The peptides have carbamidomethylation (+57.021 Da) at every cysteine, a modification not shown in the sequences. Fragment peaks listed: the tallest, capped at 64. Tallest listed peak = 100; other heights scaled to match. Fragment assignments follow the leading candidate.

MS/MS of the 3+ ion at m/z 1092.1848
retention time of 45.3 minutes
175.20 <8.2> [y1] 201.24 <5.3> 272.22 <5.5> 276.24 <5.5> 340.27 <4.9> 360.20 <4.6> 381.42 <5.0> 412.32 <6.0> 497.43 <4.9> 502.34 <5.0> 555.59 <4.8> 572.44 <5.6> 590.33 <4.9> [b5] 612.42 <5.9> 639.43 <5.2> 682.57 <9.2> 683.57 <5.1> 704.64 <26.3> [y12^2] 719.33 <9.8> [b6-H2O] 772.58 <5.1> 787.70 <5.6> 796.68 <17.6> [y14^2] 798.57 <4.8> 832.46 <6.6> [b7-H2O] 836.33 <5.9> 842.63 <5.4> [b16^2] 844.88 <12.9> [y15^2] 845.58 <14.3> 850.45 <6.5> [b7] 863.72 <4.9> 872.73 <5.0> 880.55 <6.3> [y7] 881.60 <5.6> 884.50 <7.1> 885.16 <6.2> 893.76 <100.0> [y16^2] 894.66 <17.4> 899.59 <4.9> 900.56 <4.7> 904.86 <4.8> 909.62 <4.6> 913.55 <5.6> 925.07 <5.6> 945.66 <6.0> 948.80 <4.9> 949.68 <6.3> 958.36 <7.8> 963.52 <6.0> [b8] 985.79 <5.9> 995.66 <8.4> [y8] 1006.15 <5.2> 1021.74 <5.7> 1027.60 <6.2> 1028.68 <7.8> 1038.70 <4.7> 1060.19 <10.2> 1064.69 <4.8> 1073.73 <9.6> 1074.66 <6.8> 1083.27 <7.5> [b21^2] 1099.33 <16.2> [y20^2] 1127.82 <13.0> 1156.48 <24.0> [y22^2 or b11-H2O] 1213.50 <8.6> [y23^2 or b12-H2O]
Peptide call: ETTEEM[Oxidation]LLGGPGQ[Deamidated]EPPPSPSLDDYVRSISR [moderate]
Neutral mass: 3273.533 Da

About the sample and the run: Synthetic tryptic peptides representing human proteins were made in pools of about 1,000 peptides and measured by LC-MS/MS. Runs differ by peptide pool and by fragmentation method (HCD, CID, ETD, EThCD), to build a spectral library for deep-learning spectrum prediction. Conditions of this sample: run type: standard; material: synthetic tryptic peptide pool. The instrument in this experiment was Orbitrap Fusion ETD; ions were fragmented by HCD. The fragment scans are low resolution (about ±0.5 m/z). No biological sample was used; the peptides were synthesised.